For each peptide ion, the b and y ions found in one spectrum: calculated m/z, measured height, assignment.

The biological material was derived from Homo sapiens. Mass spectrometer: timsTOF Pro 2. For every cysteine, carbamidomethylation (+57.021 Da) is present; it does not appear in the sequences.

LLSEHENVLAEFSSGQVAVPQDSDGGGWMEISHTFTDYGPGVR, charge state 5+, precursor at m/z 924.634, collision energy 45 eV
> (175.119 733) (y1)
> (227.175 779) (b2)
> (331.209 275) (y3)
> (428.262 449) (y4)
> (443.250 458) (b4)
> (485.283 605) (y5)
> (518.277 715) (b9++)
> (580.309 724) (b5)
> (625.302 403) (y11++)
> (648.346 999) (y6)
> (709.352 669) (b6)
> (763.373 440) (y7)
> (807.394 367) (b15++)
> (823.394 495) (b7)
> (855.401 880) (y15++)
> (864.421 422) (y8)
> (922.463 605) (b8)
> (1005.462 192) (y18++)
> (1011.489 596) (y9)
> (1035.547 394) (b9)
> (1106.584 477) (b10)
> (1112.537 348) (y10)
> (1219.595 192) (b23++)
> (1235.627 183) (b11)
> (1249.596 183) (y11)
> (1336.628 385) (y12)
> (1449.712 669) (y13)
> (1469.727 82) (b13)
> (1578.755 220) (y14)
> (1692.765 183) (y32++)
> (1709.795 449) (y15)
> (1840.908 330) (b17)
> (1895.875 385) (y16)
> (1952.896 275) (y17)

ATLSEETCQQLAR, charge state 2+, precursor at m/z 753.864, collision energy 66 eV
> (175.119 999) (y1)
> (246.156 891) (y2)
> (487.299 353) (y4)
> (775.388 588) (y6)
> (876.436 215) (y7)
> (1005.478 294) (y8)
> (1134.521 578) (y9)
> (1221.553 529) (y10)
> (1334.637 480) (y11)

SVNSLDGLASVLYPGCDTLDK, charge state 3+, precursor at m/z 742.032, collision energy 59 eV
> (262.140 531) (y2)
> (301.151 194) (b3)
> (375.224 337) (y3)
> (376.168 443) (y6++)
> (388.183 387) (b4)
> (453.205 456) (y8++)
> (476.271 668) (y4)
> (501.267 387) (b5)
> (534.737 331) (y9++)
> (591.279 368) (y10++)
> (591.298 999) (y5)
> (616.294 350) (b6)
> (673.315 400) (b7)
> (751.329 156) (y6)
> (786.399 269) (b8)
> (808.351 412) (y7)
> (857.436 56) (b9)
> (905.403 837) (y8)
> (944.468 275) (b10)
> (1043.537 319) (b11)
> (1068.467 674) (y9)
> (1156.621 381) (b12)
> (1181.551 237) (y10)
> (1280.619 200) (y11)
> (1438.688 431) (y13)
> (1551.772 381) (y14)
> (1608.794 231) (y15)

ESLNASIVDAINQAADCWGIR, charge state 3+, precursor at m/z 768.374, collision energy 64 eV
> (175.119 522) (y1)
> (266.156 231) (y4++)
> (330.166 341) (b3)
> (345.224 341) (y3)
> (444.209 387) (b4)
> (515.246 246) (b5)
> (531.304 301) (y4)
> (602.278 291) (b6)
> (691.334 653) (y5)
> (715.362 266) (b7)
> (806.361 703) (y6)
> (877.398 999) (y7)
> (929.457 351) (b9)
> (930.457 211) (y17++)
> (948.436 828) (y8)
> (1000.495 276) (b10)
> (1076.494 356) (y9)
> (1113.579 346) (b11)
> (1190.537 662) (y10)
> (1227.622 286) (b12)
> (1303.621 216) (y11)
> (1355.680 271) (b13)
> (1489.685 45) (y13)
> (1588.754 50) (y14)
> (1612.781 156) (b16)